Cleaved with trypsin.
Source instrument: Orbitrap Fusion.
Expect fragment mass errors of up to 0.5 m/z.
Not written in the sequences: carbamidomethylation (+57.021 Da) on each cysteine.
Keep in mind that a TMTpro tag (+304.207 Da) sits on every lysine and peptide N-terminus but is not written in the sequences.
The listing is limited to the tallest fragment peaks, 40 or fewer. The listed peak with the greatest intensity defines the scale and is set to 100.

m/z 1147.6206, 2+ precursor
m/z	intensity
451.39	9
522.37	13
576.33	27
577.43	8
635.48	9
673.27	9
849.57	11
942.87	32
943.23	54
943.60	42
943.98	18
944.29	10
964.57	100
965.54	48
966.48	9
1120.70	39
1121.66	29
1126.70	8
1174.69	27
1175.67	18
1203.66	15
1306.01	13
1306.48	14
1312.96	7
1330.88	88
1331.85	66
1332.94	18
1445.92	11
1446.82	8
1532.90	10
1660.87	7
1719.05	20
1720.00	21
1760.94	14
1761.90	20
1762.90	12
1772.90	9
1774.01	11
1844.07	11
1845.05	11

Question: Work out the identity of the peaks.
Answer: 451.39 = y1 | 522.37 = y2 | 635.48 = y3 | 1120.70 = y7 | 1330.88 = y9 | 1445.92 = y10 | 1532.90 = y11 | 1719.05 = y12 | 576.33 = b3 | 849.57 = b5 | 964.57 = b6 | 1174.69 = b8 | 1772.90 = b13 | 1844.07 = b14 | 1312.96 = y9-H2O | 577.43 = b3 iso1 | 965.54 = b6 iso1 | 1121.66 = y7 iso1 | 1175.67 = b8 iso1 | 1331.85 = y9 iso1 | 1446.82 = y10 iso1 | 1720.00 = y12 iso1 | 1774.01 = b13 iso1 | 1845.05 = b14 iso1

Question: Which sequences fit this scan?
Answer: GVDWSDPLPECVIAK
P(correct): 99%

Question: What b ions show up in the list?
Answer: b3, b5, b6, b8, b13 and b14.

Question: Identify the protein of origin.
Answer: Complement component 4 binding protein alpha (C4BPA, A0A1D5Q9A4), residues 162 to 176 (not unique: other genes encoding it, 1).

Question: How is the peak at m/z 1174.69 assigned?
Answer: At m/z 1174.69 the ion is b8, which denotes the first 8 residues (GVDWSDPL), charge 1+.